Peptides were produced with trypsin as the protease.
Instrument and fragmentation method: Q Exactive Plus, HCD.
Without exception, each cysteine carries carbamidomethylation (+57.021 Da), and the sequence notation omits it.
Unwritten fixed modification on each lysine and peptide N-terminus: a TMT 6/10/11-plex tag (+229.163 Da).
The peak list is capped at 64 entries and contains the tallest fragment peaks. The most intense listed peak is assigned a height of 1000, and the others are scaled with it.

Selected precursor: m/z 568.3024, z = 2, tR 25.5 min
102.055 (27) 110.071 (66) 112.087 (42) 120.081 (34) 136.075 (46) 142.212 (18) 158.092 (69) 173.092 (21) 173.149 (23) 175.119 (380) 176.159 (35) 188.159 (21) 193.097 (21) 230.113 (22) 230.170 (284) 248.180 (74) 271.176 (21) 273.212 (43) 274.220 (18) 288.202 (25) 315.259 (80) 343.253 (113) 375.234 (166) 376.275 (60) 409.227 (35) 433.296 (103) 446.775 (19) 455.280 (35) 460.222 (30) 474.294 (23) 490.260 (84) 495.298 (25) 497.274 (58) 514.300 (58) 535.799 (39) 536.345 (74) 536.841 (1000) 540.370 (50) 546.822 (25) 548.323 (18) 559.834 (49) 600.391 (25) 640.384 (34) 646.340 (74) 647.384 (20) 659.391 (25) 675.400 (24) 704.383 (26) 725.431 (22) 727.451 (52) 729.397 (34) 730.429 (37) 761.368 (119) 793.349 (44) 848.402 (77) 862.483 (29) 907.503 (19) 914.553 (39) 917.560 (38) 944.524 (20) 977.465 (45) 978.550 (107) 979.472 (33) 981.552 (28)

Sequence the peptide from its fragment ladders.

Converting the precursor at m/z 568.3024 (2+) to neutral mass gives 1134.590 Da.

y series from the C-terminal end, starting value H2O + H+ (19.018):
y1 175.119: +156.101 = R
y2 288.202: +113.083 = L/I
y3 375.234: +87.032 = S
y4 490.260: +115.026 = D
y? 793.349: +303.089 = an unassigned stretch
From the last y ion to the intact peptide (MH+): 342.25 = L/I with the terminal +229.16

Take a proton (1.007) as the start and read the b series from the N-terminus:
b1 343.253: +342.246 = L/I with the terminal +229.16
b2 474.294: +131.041 = M
b4 646.340: +172.046 = possibly D + G (order not shown)
b5 761.368: +115.028 = D
b6 848.402: +87.034 = S
From the final b ion to the whole peptide (MH+ minus water): 269.18 = possibly L/I + R (order not shown)

Putting the steps together: LM{172.046}DSLR. This is not a full sequence. Each L may be isoleucine.

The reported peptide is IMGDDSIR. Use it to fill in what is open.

GD weighs 172.048, for the gap of 172.046.
The peptide's calculated mass is 1134.591 Da.

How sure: confident, 99%
Peaks accounted for: 175.119 -> y_1; 288.202 -> y_2; 375.234 -> y_3; 490.260 -> y_4; 793.349 -> y_7; 343.253 -> b_1; 474.294 -> b_2; 646.340 -> b_4; 761.368 -> b_5; 848.402 -> b_6; 158.092 -> y_1-NH3; 271.176 -> y_2-NH3; 315.259 -> a_1; 112.087 -> immonium R-NH3; 230.170 -> intact tag